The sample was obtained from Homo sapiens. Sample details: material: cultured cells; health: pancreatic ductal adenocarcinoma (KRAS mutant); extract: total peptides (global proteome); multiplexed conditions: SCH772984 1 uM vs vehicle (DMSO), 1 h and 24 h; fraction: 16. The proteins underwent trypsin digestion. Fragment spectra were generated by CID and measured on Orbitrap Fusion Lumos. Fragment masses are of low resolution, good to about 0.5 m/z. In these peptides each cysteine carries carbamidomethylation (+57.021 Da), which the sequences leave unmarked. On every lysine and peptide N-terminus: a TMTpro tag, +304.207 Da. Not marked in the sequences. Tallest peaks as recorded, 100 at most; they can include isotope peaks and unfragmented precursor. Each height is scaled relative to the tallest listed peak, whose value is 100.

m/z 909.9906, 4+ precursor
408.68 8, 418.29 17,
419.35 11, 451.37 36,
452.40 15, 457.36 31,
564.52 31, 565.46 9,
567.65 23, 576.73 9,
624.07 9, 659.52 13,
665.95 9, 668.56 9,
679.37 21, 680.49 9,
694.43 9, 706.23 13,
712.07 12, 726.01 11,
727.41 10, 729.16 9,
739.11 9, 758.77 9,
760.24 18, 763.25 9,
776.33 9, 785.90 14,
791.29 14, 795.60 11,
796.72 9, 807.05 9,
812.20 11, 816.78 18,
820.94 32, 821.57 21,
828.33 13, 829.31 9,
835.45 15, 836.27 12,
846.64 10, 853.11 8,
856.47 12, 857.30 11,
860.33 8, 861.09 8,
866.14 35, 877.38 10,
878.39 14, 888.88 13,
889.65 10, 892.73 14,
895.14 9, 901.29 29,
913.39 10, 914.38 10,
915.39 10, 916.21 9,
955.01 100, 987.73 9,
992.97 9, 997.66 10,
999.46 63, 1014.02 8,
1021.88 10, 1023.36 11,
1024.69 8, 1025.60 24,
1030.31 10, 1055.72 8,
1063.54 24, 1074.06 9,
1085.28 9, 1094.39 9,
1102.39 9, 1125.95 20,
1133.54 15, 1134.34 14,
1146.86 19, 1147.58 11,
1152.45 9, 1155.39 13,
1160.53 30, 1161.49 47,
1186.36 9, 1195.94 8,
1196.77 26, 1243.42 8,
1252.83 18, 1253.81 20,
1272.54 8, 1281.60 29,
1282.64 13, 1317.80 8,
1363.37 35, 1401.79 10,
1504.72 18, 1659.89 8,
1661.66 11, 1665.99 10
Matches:
  LGTAEIEDAIADHPAVPESAVIGYPHDIK (99%)
Mods: only the fixed ones | Monoisotopic mass: 3635.9332 Da | Precursor error: +0.0 ppm | Bonds covered: 8 of 28 | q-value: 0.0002 | Source protein: Acetyl-coenzyme A synthetase 2-like, mitochondrial (ACSS1, Q9NUB1) | Residues: 560-588 | Measured neutral mass: 3635.933 Da | Order not fixed by the main ion series: G2-I10, A11-H13, P14-A15, V16-A20, V21-H26
What each peak is:
| m/z | ion |
|---|---|
| 418.29 | b1 |
| 451.37 | y1 |
| 452.40 | y1 13C |
| 457.36 | y5^2 or b2-18 |
| 564.52 | y2 |
| 565.46 | y2 13C |
| 679.37 | y3 |
| 680.49 | y3 13C |
| 820.94 | b13^2 |
| 915.39 | y14^2 |
| 999.46 | y16^2 |
| 1133.54 | b8 or y7 |
| 1146.86 | b20^2 |
| 1160.53 | y19^2 |
| 1252.83 | b22^2 or y21^2 |
| 1317.80 | b10 |